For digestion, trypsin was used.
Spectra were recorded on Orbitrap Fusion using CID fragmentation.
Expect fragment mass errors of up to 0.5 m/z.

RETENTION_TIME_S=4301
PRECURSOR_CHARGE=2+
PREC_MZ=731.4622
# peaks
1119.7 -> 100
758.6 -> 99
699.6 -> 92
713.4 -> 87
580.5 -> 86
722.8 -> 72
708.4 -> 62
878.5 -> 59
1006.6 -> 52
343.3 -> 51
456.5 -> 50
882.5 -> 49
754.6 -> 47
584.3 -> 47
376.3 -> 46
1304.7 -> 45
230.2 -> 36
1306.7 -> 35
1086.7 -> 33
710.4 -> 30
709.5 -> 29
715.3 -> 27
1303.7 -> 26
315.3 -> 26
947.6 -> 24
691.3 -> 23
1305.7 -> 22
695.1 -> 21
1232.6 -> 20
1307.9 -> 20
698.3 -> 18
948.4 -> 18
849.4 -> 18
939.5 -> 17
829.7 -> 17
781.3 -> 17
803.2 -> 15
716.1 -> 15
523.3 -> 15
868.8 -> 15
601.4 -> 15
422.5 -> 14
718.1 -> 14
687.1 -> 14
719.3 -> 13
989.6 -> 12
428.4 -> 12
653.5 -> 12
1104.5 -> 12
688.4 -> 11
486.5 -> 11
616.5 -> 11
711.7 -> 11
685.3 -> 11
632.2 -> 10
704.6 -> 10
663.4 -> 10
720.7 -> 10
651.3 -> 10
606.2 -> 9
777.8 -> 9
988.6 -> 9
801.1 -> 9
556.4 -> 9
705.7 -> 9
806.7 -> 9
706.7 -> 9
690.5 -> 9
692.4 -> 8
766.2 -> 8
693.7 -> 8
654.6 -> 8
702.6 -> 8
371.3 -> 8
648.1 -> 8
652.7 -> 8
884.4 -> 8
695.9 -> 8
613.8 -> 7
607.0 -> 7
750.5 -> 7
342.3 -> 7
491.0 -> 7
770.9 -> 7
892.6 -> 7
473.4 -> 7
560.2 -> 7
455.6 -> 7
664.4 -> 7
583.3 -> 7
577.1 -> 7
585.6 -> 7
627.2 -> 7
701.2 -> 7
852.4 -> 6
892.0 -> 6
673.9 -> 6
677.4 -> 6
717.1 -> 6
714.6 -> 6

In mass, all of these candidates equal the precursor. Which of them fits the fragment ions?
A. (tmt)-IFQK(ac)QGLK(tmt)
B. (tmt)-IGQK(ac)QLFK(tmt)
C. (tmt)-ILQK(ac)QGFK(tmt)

Choice C ((tmt)-ILQK(ac)QGFK(tmt)). Matched b and y ions per candidate: 7 for A, 8 for B and 15 for C.

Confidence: very strong, 99%
Explained peaks: a_1 = 315.3, b_1 = 343.3, y_1 = 376.3, a_2 = 428.4, b_2 = 456.5, y_2 = 523.3, a_3 = 556.4, y_3 = 580.5, b_3 = 584.3, y_4 = 708.4, y_4 M+1 = 709.5, precursor-18^2 = 722.8, b_4 = 754.6, y_5 = 878.5, b_5 = 882.5, b_6 = 939.5, y_6-17 = 989.6, y_6 = 1006.6, b_7 = 1086.7, y_7 = 1119.7